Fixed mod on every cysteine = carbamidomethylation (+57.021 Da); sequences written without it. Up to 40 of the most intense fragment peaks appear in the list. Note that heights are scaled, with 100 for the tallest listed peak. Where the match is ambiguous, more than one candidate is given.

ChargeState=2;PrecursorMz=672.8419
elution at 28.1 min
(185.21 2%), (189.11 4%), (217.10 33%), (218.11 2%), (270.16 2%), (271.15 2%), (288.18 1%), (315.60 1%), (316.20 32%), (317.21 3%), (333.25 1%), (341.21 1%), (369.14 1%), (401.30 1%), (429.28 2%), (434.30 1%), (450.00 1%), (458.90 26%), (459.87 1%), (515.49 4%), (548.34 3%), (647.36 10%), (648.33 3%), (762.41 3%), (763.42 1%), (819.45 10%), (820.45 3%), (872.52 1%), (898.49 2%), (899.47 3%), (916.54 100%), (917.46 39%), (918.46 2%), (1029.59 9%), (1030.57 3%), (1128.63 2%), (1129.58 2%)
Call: SEVLPGDVNTGTR (0.99)
Molecular formula: C55H93N17O22
Cleavages seen: 9 of 12
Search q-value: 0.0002
Residues the ladder does not order: S1-E2, G11-R13
Peak assignments:
mz,ion
333.25,y3
434.30,y4
548.34,y5
647.36,y6
762.41,y7
819.45,y8
916.54,y9
458.90,y9++
1029.59,y10
515.49,y10++
1128.63,y11
217.10,b2
316.20,b3
429.28,b4
898.49,y9-H2O
899.47,y9-NH3
189.11,a2
288.18,a3
648.33,y6 M+1
763.42,y7 M+1
820.45,y8 M+1
917.46,y9 M+1
1030.57,y10 M+1
1129.58,y11 M+1

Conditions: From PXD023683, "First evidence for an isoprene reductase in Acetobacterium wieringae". Conditions of this sample: organism: enrichment culture (Acetobacterium wieringae and Comamonas sp.); material: cells; medium: H2/bicarbonate minimal medium; treatment: isoprene; time: 10 days. Protein digestion was performed with trypsin. Run on Orbitrap Fusion Lumos, fragmented with HCD. Expect fragment mass errors of up to 0.5 m/z.